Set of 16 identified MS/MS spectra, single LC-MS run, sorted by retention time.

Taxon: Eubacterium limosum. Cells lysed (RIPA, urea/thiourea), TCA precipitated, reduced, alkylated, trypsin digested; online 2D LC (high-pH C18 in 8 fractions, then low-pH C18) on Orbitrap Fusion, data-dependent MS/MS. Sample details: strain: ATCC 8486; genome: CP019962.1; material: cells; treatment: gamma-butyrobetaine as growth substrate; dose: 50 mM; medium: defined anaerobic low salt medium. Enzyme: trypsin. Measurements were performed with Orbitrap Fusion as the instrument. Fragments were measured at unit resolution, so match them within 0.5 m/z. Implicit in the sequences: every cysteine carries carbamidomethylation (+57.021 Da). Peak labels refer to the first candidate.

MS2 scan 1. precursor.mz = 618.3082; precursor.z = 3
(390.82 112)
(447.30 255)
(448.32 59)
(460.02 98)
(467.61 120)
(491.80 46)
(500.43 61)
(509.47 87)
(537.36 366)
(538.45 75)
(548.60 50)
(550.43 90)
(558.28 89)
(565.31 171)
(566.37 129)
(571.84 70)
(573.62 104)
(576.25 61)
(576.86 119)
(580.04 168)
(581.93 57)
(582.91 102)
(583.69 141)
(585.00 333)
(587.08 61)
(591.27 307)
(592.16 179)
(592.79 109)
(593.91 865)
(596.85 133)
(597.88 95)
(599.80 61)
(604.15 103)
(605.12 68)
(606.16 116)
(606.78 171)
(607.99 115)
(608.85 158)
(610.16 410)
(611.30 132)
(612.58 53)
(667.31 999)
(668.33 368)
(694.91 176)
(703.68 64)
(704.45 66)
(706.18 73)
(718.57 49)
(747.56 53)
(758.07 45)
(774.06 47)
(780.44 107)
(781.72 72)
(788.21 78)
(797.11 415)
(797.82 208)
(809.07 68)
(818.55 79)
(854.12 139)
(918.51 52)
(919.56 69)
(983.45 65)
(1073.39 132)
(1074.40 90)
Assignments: 390.82 y8++, 447.30 y5, 491.80 y10++, 537.36 b10++, 585.00 b11-H2O++, 592.79 y12++, 593.91 b11++, 610.16 y6, 611.30 y6 13C, 667.31 y7, 668.33 y7 13C, 694.91 b13-H2O++, 703.68 b13++, 747.56 b14++, 780.44 y8, 797.11 y16++, 818.55 b16++, 1073.39 b10, 1074.40 b10 13C
Sequence: FIAAHETTSDLGYSAAAK
Conf.: almost certain
Next best: none found
Bond coverage: 9 of 17

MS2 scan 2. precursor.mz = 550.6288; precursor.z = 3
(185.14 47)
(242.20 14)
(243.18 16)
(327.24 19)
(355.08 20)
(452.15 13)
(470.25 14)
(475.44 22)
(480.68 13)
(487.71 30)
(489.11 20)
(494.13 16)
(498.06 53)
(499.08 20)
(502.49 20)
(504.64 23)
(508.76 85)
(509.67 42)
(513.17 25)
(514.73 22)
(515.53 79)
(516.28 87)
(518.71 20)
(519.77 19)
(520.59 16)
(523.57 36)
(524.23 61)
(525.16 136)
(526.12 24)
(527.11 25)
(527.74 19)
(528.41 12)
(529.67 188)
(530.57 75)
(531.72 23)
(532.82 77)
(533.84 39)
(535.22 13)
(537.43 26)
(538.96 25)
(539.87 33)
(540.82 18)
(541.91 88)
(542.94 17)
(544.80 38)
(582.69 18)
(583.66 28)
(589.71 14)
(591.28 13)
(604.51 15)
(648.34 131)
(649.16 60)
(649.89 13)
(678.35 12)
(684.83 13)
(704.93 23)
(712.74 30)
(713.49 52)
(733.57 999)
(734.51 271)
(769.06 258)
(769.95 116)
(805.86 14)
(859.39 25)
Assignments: 185.14 b2, 525.16 y9++, 648.34 y11++, 704.93 y12++, 733.57 y13++, 769.06 y14++
Sequence: IAGLMDQVNVGYNKK
Conf.: highly likely
Next best: none found
Bond coverage: 5 of 14

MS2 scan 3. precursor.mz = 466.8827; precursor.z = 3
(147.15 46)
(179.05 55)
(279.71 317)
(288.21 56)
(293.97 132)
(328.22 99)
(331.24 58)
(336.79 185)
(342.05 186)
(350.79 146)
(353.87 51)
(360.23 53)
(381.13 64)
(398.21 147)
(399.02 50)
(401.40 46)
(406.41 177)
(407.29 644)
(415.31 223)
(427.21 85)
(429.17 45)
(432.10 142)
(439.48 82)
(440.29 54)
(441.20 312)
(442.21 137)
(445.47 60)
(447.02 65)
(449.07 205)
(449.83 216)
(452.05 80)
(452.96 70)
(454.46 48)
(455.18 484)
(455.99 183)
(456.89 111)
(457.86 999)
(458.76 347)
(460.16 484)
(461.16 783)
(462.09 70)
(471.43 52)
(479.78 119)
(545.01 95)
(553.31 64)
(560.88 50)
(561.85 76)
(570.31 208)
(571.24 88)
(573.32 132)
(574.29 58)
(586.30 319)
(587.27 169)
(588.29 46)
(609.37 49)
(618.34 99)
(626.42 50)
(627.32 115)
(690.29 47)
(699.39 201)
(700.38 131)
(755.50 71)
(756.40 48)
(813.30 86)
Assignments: 147.15 y1, 293.97 b5++, 350.79 b6++, 398.21 b3-H2O or y6-H2O++, 407.29 y6++, 415.31 b7++, 441.20 y3, 455.18 b4-H2O, 455.99 b4-H2O 13C, 461.16 parent-H2O+++, 479.78 b8++, 570.31 y4, 571.24 y4 13C, 586.30 b5, 699.39 y5, 813.30 y6
Sequence: YHDGINEEFFK
Conf.: almost certain
Next best: none found
Bond coverage: 5 of 10

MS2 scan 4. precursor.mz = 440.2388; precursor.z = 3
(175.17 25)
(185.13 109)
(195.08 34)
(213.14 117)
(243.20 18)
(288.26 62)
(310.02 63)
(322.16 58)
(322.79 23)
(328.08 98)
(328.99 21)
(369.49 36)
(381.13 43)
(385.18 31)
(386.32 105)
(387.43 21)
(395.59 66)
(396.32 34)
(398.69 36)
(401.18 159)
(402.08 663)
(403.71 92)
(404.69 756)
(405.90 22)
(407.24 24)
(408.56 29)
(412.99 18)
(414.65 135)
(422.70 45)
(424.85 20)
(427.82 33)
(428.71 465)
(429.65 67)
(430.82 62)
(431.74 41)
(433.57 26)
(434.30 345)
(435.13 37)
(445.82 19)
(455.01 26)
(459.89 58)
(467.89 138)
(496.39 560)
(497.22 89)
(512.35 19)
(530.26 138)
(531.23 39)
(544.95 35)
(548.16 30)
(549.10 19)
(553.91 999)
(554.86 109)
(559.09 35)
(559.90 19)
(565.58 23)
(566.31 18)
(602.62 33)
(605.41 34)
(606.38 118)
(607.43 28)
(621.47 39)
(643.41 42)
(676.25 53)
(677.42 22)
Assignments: 175.17 y1, 185.13 a2, 213.14 b2, 288.26 y2, 328.08 b3, 385.18 b4, 386.32 y6++ or b7-H2O++, 401.18 y3, 402.08 y10+++, 434.30 parent-H2O+++, 467.89 y7++, 496.39 y8++, 530.26 y4, 531.23 y4 13C, 548.16 b5, 553.91 y9++, 643.41 y5, 676.25 b6, 677.42 b6 13C
Sequence: DPDGYKIEIIR
Conf.: almost certain
Next best: none found
Bond coverage: 10 of 10

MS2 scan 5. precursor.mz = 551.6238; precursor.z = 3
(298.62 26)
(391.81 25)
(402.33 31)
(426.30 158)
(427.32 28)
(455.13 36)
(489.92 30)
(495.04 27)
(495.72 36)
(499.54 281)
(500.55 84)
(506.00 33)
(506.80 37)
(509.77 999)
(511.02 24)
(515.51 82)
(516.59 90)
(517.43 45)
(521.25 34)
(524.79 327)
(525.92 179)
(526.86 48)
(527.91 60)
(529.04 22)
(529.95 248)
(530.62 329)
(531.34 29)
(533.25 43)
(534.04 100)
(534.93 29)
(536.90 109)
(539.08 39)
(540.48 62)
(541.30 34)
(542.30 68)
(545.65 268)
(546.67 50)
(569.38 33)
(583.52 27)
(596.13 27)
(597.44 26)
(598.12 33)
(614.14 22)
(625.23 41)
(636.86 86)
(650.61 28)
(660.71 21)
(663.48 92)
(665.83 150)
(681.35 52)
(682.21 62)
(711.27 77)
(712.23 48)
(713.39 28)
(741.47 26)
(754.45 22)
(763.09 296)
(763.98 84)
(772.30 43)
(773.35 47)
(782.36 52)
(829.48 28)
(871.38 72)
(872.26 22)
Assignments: 426.30 y4, 427.32 y4 13C, 455.13 b3, 545.65 parent-H2O+++, 711.27 y7, 763.09 y14++, 772.30 b6, 782.36 y8, 871.38 b7, 872.26 b7 13C
Sequence: KYYVFAVADGLGGHR
Conf.: almost certain
Next best: none found
Bond coverage: 6 of 14

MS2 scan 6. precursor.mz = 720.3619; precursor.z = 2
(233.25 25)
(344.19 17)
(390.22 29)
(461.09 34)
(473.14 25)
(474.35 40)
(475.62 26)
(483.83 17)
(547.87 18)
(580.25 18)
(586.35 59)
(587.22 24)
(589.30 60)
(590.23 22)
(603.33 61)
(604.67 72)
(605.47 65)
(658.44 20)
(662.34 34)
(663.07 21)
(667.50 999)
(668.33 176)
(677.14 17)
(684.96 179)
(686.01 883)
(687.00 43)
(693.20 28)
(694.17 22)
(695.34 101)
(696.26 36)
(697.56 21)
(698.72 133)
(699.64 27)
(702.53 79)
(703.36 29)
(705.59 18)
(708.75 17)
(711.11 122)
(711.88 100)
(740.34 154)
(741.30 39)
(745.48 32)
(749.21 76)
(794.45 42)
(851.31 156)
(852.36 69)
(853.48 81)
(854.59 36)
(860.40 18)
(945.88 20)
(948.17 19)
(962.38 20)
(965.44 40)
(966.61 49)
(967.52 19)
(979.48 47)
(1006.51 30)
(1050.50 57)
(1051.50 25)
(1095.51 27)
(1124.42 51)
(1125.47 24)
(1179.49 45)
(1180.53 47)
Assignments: 233.25 a2, 390.22 b3, 461.09 b4, 580.25 y4, 589.30 b5, 590.23 b5 13C, 695.34 y5, 696.26 y5 13C, 711.11 parent-H2O++, 745.48 b7, 794.45 y6, 851.31 y7, 852.36 y7 13C, 860.40 b8, 962.38 y8-NH3, 979.48 y8, 1006.51 b9-NH3, 1050.50 y9, 1051.50 y9 13C, 1179.49 y10
Sequence: FLEAQGVDYELR
Conf.: highly likely
Next best: none found
Bond coverage: 7 of 11

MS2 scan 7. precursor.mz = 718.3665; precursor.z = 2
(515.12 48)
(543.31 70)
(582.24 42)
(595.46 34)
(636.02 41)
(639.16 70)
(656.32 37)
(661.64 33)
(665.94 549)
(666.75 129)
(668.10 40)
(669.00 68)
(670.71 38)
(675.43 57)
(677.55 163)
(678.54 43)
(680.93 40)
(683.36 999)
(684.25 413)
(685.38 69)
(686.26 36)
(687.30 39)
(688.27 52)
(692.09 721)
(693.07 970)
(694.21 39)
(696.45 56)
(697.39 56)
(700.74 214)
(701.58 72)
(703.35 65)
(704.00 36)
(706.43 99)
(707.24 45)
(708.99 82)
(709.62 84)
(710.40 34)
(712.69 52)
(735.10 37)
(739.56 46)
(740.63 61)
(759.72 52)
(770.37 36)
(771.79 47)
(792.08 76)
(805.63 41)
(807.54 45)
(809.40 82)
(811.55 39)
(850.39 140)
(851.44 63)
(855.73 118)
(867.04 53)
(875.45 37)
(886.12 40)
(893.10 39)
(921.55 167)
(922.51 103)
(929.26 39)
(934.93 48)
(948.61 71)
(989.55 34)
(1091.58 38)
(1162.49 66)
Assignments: 515.12 b5, 543.31 y5, 706.43 y6, 707.24 y6 13C, 709.62 parent-H2O++, 850.39 y8, 851.44 y8 13C, 875.45 b9-H2O, 921.55 y9, 922.51 y9 13C, 1091.58 y11
Sequence: WSAGLAGSYPDIAK
Conf.: highly likely
Next best: none found
Bond coverage: 5 of 13

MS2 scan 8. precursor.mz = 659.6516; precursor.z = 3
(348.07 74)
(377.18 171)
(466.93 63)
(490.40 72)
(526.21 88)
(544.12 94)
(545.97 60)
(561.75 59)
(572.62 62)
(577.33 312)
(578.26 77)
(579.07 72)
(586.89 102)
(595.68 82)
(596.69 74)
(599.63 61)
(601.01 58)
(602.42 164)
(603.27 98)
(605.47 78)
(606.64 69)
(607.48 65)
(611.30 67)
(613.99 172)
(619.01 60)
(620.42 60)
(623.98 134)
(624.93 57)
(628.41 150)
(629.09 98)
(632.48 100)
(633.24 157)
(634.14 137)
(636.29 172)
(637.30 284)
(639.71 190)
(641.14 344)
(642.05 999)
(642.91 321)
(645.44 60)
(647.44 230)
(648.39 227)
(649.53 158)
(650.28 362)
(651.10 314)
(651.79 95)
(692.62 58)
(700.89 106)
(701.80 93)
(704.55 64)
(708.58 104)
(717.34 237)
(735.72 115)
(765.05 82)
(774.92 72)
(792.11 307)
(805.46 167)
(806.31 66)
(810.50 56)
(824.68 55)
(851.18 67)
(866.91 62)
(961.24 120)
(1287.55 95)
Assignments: 377.18 y3, 490.40 y4, 526.21 b5-H2O, 544.12 b5, 577.33 y5, 578.26 y5 13C, 586.89 b11++, 641.14 b6-H2O, 700.89 b13++, 708.58 y13-H2O++, 717.34 y13++, 792.11 b15-H2O++, 805.46 y7, 806.31 y7 13C, 810.50 y15++, 866.91 y16++, 1287.55 b12
Sequence: DELSVDGNQDVDISITTR
Conf.: highly likely
Next best: none found
Bond coverage: 8 of 17

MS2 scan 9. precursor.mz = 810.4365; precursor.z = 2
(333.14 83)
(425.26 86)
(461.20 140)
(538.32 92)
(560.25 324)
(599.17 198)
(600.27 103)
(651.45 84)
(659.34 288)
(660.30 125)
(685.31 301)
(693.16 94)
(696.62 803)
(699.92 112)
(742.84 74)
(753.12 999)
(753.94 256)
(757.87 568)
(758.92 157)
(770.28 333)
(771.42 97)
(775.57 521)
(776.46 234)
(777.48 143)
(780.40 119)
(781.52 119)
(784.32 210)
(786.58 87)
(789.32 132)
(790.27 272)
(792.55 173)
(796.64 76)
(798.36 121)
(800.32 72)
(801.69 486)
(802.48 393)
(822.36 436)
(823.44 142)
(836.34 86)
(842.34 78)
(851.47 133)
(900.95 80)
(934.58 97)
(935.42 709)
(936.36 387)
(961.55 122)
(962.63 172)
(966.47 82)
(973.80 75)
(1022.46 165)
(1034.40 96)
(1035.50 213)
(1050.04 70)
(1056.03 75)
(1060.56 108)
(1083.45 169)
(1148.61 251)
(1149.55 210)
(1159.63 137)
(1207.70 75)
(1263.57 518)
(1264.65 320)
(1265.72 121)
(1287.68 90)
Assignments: 333.14 y3, 461.20 y4, 560.25 y5, 659.34 y6, 660.30 y6 13C, 685.31 b6, 696.62 y12++, 753.12 y13++, 780.40 b7-H2O, 798.36 b7, 801.69 parent-H2O++, 822.36 y7, 823.44 y7 13C, 935.42 y8, 936.36 y8 13C, 961.55 b8, 1034.40 y9, 1060.56 b9, 1148.61 y10, 1149.55 y10 13C, 1159.63 b10, 1263.57 y11, 1264.65 y11 13C, 1287.68 b11
Sequence: DLKDNVLYVVQGEK
Conf.: almost certain
Next best: none found
Bond coverage: 11 of 13

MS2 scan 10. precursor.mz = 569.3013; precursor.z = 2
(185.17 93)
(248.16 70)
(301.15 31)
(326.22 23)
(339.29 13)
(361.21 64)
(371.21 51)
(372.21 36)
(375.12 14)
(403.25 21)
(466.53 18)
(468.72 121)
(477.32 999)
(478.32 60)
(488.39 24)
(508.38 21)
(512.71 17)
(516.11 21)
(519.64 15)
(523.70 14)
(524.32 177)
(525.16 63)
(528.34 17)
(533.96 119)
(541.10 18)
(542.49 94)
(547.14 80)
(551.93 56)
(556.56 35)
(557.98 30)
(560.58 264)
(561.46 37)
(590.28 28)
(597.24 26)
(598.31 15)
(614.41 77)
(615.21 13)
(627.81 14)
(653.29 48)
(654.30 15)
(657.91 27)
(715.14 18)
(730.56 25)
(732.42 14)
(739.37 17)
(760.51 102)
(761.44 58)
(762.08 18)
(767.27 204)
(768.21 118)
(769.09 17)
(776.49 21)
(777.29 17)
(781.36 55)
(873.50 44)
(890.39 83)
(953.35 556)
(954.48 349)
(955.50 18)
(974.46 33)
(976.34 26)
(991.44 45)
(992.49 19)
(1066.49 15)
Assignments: 185.17 b2, 248.16 y2, 361.21 y3, 371.21 b3, 468.72 y7-H2O++ or y7-NH3++, 477.32 y7++, 524.32 y4, 525.16 y4 13C, 533.96 y8++, 560.58 parent-H2O++, 597.24 b5-NH3, 653.29 y5, 654.30 y5 13C, 767.27 y6, 768.21 y6 13C, 873.50 b7-NH3, 890.39 b7, 953.35 y7, 954.48 y7 13C, 974.46 b8-NH3, 991.44 b8, 992.49 b8 13C
Sequence: ALWNEYLTK
Conf.: almost certain
Next best: none found
Bond coverage: 8 of 8

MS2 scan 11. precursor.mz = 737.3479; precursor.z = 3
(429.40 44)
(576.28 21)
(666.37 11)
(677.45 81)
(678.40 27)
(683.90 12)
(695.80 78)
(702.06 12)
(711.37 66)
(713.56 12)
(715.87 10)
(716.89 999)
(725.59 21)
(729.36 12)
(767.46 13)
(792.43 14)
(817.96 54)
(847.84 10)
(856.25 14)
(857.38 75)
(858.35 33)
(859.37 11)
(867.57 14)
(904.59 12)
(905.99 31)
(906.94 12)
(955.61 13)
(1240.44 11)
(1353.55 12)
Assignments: 429.40 y7++, 576.28 b5, 677.45 b12++ or b6, 716.89 b13-H2O++, 817.96 y14++, 857.38 y7, 1353.55 b12
Sequence: SFEIVTDSSCNLPEDIIDR
Conf.: highly likely
Next best: none found
Bond coverage: 2 of 18

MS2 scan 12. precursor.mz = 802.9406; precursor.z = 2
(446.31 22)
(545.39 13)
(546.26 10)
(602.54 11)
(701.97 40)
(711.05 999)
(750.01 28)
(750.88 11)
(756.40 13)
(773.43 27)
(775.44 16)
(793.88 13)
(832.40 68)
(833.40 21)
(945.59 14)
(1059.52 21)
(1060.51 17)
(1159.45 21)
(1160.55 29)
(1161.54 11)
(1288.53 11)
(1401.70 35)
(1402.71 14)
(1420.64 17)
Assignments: 446.31 y4, 545.39 y5, 701.97 y13-H2O++, 711.05 y13++, 756.40 b7-NH3, 773.43 b7, 832.40 y8, 833.40 y8 13C, 1059.52 y10, 1159.45 b11, 1160.55 y11, 1161.54 y11 13C, 1401.70 b13
Sequence: ALPYTNIGMVVEIGK
Conf.: almost certain
Next best: none found
Bond coverage: 7 of 14

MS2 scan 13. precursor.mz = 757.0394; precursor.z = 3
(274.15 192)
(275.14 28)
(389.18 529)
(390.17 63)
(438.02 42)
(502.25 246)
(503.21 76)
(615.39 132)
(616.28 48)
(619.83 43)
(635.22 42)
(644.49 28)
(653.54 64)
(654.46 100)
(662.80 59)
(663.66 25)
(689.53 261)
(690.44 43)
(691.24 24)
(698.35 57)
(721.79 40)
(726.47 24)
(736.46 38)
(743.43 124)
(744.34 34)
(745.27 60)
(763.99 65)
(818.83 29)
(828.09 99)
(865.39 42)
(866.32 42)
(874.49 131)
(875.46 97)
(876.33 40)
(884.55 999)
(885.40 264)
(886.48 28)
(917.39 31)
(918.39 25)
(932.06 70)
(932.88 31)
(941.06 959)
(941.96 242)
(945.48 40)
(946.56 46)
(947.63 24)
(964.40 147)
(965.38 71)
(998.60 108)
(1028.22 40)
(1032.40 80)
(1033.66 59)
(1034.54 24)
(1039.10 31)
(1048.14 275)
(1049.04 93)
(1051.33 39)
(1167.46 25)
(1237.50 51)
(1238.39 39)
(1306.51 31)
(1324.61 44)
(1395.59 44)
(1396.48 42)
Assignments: 274.15 y2, 389.18 y3, 390.17 y3 13C, 502.25 y4, 503.21 y4 13C, 615.39 y5, 616.28 y5 13C, 635.22 b6, 662.80 b13++, 689.53 b14-H2O++, 698.35 b14++, 726.47 y6-NH3, 736.46 b7, 743.43 y6, 744.34 y6 13C, 763.99 b15++, 818.83 b16-H2O++, 828.09 b16++, 865.39 b8, 874.49 y7, 884.55 b17++, 932.06 b18-H2O++, 941.06 b18++, 945.48 y8, 964.40 b9, 965.38 b9 13C, 998.60 b19++, 1032.40 y9, 1039.10 b20-H2O++, 1048.14 b20++, 1051.33 b10, 1237.50 b12, 1238.39 b12 13C, 1306.51 b13-H2O, 1324.61 b13, 1395.59 b14, 1396.48 b14 13C
Sequence: LTGEYATEVSDASAMQLLDVR
Conf.: almost certain
Next best: none found
Bond coverage: 14 of 20

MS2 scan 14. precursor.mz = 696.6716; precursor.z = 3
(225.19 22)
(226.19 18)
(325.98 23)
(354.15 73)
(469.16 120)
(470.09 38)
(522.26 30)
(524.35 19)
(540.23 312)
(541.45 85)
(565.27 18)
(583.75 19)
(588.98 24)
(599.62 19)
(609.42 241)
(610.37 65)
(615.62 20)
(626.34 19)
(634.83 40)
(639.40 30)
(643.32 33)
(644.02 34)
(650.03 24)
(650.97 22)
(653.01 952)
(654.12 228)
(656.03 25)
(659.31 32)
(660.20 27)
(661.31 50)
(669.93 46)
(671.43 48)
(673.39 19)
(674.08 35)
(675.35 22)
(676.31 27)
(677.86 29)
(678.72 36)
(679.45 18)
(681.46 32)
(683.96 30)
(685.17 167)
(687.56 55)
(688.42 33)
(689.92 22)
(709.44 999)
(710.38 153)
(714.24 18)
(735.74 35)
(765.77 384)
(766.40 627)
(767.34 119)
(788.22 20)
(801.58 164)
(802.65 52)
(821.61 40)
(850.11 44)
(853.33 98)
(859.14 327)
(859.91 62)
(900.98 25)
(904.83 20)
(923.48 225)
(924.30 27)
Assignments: 225.19 b2-H2O, 354.15 b3-H2O, 469.16 b4-H2O, 470.09 b4-H2O 13C, 540.23 b5-H2O, 609.42 y11++, 653.01 y12++, 671.43 b6, 709.44 y13++, 765.77 y14++, 801.58 y15++, 853.33 b8-H2O or b16-H2O++, 859.14 y16++, 923.48 y17++
Sequence: ELEDALLSGEIDMAVHSMK
Conf.: highly likely
Next best: none found
Bond coverage: 7 of 18

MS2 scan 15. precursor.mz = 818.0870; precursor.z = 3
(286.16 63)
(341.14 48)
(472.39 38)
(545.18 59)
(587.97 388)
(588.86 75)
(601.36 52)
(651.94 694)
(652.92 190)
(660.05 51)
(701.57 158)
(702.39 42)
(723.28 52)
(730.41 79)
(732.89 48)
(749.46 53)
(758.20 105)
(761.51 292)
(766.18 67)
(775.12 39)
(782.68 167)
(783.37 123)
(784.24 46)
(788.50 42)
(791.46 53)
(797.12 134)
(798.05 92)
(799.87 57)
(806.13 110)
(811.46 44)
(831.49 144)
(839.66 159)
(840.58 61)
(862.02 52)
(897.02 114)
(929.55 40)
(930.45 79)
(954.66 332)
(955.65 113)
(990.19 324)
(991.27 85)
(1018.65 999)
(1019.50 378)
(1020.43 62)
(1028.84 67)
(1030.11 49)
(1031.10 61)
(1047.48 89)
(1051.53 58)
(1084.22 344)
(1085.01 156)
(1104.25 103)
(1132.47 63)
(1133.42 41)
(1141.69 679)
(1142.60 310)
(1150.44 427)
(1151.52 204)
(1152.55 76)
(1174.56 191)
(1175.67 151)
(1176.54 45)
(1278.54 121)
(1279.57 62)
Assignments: 286.16 b3, 341.14 y3-H2O, 472.39 y4, 545.18 b6, 587.97 y10++, 601.36 y5, 651.94 y11++, 660.05 b7, 701.57 y12++, 730.41 y6, 758.20 y13++, 775.12 b8, 811.46 b15++, 831.49 y7, 839.66 y14++, 862.02 b16++, 897.02 y15++, 930.45 y8, 954.66 y16++, 990.19 y17++, 1018.65 y18++, 1047.48 b19++, 1051.53 b10, 1084.22 y19++, 1104.25 b20++, 1141.69 y20++, 1150.44 b11, 1151.52 b11 13C, 1174.56 y10, 1175.67 y10 13C, 1278.54 b12, 1279.57 b12 13C
Sequence: GLDMGADDYLVKPFVTEELLAR
Conf.: almost certain
Next best: none found
Bond coverage: 18 of 21

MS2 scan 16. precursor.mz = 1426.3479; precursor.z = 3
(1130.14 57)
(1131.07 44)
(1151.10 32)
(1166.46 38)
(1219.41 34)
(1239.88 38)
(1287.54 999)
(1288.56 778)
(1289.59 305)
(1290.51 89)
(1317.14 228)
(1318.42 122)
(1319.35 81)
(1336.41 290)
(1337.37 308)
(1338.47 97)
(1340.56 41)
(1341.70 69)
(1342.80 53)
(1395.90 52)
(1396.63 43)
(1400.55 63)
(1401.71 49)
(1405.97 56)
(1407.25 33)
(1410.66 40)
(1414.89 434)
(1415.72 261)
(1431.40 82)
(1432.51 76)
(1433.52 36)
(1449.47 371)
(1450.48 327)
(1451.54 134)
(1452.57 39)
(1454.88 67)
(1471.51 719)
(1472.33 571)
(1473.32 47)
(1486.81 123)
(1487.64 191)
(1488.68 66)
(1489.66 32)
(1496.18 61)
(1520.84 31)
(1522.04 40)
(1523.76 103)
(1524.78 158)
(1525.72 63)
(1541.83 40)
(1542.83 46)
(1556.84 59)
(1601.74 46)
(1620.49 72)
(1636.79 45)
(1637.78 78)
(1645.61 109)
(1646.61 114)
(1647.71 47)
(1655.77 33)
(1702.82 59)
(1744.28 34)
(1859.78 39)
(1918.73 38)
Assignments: 1130.14 y20++, 1166.46 b9, 1219.41 b10-H2O, 1287.54 y11, 1288.56 y11 13C, 1317.14 y24++, 1318.42 b11-H2O, 1319.35 b11-H2O 13C, 1336.41 b11, 1400.55 y12, 1401.71 y12 13C, 1414.89 y26++, 1449.47 b12, 1450.48 b12 13C, 1471.51 y27++, 1486.81 b27-H2O++, 1487.64 y13, 1488.68 y13 13C, 1520.84 y28++, 1620.49 y30++, 1645.61 b14, 1646.61 b14 13C
Sequence: SEDGCYYYQAVLPVGQSTPALFTELSIPETWGNEIVDK
Conf.: highly likely
Next best: none found
Bond coverage: 10 of 37